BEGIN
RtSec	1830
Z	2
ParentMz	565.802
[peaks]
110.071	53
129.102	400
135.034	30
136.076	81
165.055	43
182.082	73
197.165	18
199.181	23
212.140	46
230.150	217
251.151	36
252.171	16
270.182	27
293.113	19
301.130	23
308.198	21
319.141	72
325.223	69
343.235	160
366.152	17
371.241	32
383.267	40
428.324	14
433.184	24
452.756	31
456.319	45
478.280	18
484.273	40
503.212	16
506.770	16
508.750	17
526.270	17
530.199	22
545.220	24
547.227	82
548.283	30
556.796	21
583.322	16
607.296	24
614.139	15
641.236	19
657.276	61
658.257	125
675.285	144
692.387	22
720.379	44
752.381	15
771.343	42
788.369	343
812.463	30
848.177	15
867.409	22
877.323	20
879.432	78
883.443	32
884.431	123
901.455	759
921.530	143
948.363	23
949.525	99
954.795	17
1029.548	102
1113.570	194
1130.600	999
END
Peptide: TKLIQNNHY
ID confidence: very high, 99%
Mods: none
Elemental formula: C50H79N15O15
Calculated mass: 1129.5880 Da
Matched intensity: 72%
Bonds covered: 8 of 8
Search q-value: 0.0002
Protein match: Spectrin alpha chain, non-erythrocytic 1 (SPTAN1, Q13813)
Taxon: Homo sapiens
Neutral mass: 1129.589 Da
Order not fixed by the main ion series: none
Labelled peaks:
y1	182.082
y2	319.141
y3	433.184
y4	547.227
y5	675.285
y6	788.369
y7	901.455
y8	1029.548
b2	230.150
b3	343.235
b4	456.319
b7	812.463
b8	949.525
y2-H2O	301.130
y4-NH3	530.199
y5-NH3	658.257
y6-NH3	771.343
y7-NH3	884.431
y8-NH3++	506.770
b2-H2O	212.140
b3-H2O	325.223
a4	428.324
a8	921.530
p-H2O++	556.796
p	1130.600
int(NNH)	366.152
imm(H)	110.071
imm(Y)	136.076

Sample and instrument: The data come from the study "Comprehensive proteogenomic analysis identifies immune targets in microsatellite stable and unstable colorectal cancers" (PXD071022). Biological source: Homo sapiens. Sample conditions: material: primary tumor tissue (colon); clinical group: colorectal adenocarcinoma; extract: HLA class I peptides (W6/32 immunoprecipitation). Take into account that no protease digestion was applied to these peptides. Which instrument? Orbitrap Ascend.